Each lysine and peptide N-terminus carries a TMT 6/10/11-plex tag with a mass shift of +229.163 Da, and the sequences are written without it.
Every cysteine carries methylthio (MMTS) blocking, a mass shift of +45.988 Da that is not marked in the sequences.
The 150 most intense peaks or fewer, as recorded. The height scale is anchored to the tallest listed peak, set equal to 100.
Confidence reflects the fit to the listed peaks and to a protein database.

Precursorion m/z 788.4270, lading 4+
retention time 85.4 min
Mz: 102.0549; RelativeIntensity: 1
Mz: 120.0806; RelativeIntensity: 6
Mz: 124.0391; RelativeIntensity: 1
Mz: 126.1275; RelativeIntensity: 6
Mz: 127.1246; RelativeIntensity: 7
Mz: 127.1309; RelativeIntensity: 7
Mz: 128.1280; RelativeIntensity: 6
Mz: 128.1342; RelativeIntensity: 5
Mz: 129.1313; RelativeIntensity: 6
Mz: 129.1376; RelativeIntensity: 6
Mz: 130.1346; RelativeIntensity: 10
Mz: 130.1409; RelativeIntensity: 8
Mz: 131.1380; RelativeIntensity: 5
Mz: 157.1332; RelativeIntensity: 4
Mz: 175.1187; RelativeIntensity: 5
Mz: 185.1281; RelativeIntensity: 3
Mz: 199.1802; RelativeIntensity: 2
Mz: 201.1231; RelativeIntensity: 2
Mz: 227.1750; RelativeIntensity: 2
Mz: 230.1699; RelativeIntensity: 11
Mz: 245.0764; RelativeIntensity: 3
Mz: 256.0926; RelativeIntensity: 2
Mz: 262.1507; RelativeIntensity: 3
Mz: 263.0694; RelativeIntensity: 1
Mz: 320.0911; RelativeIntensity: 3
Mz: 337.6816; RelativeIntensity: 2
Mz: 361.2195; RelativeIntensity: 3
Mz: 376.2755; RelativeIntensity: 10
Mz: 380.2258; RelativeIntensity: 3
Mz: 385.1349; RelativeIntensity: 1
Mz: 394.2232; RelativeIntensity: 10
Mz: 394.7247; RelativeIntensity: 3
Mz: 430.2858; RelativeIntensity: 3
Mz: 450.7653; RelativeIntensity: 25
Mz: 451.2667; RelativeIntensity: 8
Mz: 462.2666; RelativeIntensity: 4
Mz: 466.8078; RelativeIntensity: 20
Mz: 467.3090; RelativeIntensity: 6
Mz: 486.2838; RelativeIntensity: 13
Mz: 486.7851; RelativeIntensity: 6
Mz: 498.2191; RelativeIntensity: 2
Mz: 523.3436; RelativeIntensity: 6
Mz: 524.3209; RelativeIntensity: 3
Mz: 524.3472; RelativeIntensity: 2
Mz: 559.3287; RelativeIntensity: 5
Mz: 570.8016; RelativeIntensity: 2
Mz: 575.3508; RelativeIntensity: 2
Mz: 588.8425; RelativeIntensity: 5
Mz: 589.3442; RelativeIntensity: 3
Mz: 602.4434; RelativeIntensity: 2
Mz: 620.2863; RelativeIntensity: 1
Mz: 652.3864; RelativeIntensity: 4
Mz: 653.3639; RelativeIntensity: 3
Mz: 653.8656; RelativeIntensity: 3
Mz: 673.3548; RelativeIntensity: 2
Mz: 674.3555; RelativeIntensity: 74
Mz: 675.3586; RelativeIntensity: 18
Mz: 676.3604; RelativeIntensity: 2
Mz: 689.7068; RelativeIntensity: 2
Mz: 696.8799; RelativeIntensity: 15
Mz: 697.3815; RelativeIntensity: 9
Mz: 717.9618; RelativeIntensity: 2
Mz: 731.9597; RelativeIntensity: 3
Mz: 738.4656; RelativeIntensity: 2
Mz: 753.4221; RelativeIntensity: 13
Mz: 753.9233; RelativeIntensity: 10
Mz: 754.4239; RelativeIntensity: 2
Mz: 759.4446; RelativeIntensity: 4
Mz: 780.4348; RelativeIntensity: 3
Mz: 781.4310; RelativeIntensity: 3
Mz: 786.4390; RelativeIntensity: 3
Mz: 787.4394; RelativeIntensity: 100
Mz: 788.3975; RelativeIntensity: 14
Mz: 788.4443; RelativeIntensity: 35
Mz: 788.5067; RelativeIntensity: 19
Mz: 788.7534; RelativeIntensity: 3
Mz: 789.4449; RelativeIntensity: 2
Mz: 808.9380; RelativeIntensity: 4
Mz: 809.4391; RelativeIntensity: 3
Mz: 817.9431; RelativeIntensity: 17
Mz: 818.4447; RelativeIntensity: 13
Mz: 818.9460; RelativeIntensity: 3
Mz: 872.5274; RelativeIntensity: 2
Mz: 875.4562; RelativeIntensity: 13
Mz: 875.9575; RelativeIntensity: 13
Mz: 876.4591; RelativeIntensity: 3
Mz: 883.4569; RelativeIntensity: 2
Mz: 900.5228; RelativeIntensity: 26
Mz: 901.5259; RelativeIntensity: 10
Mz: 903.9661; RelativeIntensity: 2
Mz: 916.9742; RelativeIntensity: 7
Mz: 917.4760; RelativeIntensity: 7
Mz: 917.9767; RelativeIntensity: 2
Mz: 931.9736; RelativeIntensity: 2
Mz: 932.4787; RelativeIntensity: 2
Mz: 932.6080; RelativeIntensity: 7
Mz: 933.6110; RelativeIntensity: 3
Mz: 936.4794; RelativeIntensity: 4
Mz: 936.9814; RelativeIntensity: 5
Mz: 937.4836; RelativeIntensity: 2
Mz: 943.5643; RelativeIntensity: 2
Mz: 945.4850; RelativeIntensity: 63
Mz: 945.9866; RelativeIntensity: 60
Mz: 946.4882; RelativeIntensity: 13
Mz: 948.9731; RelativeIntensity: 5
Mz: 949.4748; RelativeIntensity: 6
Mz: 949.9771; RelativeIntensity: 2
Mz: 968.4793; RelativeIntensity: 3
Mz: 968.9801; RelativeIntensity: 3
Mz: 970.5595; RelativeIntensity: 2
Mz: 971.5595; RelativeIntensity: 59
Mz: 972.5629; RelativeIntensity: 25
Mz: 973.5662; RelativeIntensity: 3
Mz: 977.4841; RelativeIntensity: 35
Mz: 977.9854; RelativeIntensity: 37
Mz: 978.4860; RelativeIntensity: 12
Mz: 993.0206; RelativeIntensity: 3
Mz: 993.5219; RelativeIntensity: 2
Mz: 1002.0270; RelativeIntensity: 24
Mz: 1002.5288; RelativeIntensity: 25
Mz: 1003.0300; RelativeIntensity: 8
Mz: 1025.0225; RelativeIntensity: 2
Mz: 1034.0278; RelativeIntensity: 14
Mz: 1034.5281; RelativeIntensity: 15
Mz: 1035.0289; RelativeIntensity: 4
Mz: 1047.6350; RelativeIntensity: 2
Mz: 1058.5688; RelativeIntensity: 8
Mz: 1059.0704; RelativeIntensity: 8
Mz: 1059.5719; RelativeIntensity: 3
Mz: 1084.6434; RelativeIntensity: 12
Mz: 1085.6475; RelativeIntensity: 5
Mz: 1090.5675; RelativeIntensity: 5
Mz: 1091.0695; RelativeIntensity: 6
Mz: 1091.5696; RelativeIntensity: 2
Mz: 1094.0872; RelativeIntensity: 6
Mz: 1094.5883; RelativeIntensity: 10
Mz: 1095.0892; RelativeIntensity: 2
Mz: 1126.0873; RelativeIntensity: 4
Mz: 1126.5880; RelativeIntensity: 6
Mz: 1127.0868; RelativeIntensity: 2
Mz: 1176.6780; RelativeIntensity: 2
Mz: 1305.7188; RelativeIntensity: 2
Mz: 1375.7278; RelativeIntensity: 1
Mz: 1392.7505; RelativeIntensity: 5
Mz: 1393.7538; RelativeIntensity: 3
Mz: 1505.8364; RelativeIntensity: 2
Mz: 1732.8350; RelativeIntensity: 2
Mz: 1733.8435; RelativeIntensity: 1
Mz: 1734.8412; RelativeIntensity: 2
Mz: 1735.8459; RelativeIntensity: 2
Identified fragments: 175.1187 is y1 +R, 262.1507 is y2 +S, 361.2195 is y3 +V, 462.2666 is y4 +T, 575.3508 is y5 +L, 932.6080 is y6 +K, 466.8078 is y6^2+, 1047.6350 is y7 +D, 524.3209 is y7^2+, 1176.6780 is y8 +E, 588.8425 is y8^2+, 1305.7188 is y9 +E, 653.3639 is y9^2+, 1392.7505 is y10 +S, 696.8799 is y10^2+, 1505.8364 is y11 +L, 753.4221 is y11^2+, 817.9431 is y12^2+ +E, 875.4562 is y13^2+ +D, 948.9731 is y14^2+ +M(+15.99), 977.4841 is y15^2+ +G, 1034.0278 is y16^2+ +L, 1090.5675 is y17^2+ +I, 1126.0873 is y18^2+ +A, 430.2858 is b2 +SL, 559.3287 is b3 +Q(+0.98), 674.3555 is b4 +D, 900.5228 is b6 +II, 971.5595 is b7 +A, 1084.6434 is b8 +I, 1375.7278 is y10-NH3, 808.9380 is y12-H2O^2+, 916.9742 is y14-CH4SO^2+, 945.4850 is y15-CH4SO^2+, 968.4793 is y15-H2O^2+, 1002.0270 is y16-CH4SO^2+, 1025.0225 is y16-H2O^2+, 1058.5688 is y17-CH4SO^2+, 1094.0872 is y18-CH4SO^2+, 872.5274 is a6, 943.5643 is a7, 157.1332 is int. IA-CO, 185.1281 is int. IA, 199.1802 is int. II-CO, 201.1231 is int. LS, 227.1750 is int. II, 245.0764 is int. Q(+0.98)D, 263.0694 is int. M(+15.99)D, 320.0911 is int. GM(+15.99)D, 102.0549 is immonium E, 230.1699 is whole tag, 126.1275 is tag reporter, 127.1246 is tag reporter, 127.1309 is tag reporter, 128.1280 is tag reporter, 128.1342 is tag reporter, 129.1313 is tag reporter, 129.1376 is tag reporter, 130.1346 is tag reporter, 130.1409 is tag reporter, 131.1380 is tag reporter, 467.3090 is y6^2+ isotope, 589.3442 is y8^2+ isotope, 653.8656 is y9^2+ isotope, 675.3586 is b4 isotope, 676.3604 is b4 2nd isotope, 697.3815 is y10^2+ isotope, 753.9233 is y11^2+ isotope, 754.4239 is y11^2+ 2nd isotope, 809.4391 is y12-H2O^2+ isotope, 818.4447 is y12^2+ isotope, 818.9460 is y12^2+ 2nd isotope, 875.9575 is y13^2+ isotope, 876.4591 is y13^2+ 2nd isotope, 901.5259 is b6 isotope, 917.4760 is y14-CH4SO^2+ isotope, 917.9767 is y14-CH4SO^2+ 2nd isotope, 933.6110 is y6 isotope, 945.9866 is y15-CH4SO^2+ isotope, 946.4882 is y15-CH4SO^2+ 2nd isotope, 949.4748 is y14^2+ isotope, 949.9771 is y14^2+ 2nd isotope, 968.9801 is y15-H2O^2+ isotope, 972.5629 is b7 isotope, 973.5662 is b7 2nd isotope, 977.9854 is y15^2+ isotope, 978.4860 is y15^2+ 2nd isotope, 1002.5288 is y16-CH4SO^2+ isotope, 1003.0300 is y16-CH4SO^2+ 2nd isotope, 1034.5281 is y16^2+ isotope, 1035.0289 is y16^2+ 2nd isotope, 1059.0704 is y17-CH4SO^2+ isotope, 1059.5719 is y17-CH4SO^2+ 2nd isotope, 1085.6475 is b8 isotope, 1091.0695 is y17^2+ isotope, 1091.5696 is y17^2+ 2nd isotope, 1094.5883 is y18-CH4SO^2+ isotope, 1095.0892 is y18-CH4SO^2+ 2nd isotope, 1126.5880 is y18^2+ isotope, 1127.0868 is y18^2+ 2nd isotope, 1393.7538 is y10 isotope
Plausible peptides:
* SLQ(+0.98)DIIAILGM(+15.99)DELSEEDKLTVSR (98%)
Formula: C130[13C]8H234N30[15N]2O48S
Theoretical neutral mass: 3149.6783 Da
Bond coverage: 21 of 23
Residues whose order the peaks leave open: S1-L2

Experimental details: This sample is of Mus musculus origin. The digest was prepared with trypsin. The instrument used was Orbitrap Fusion Lumos.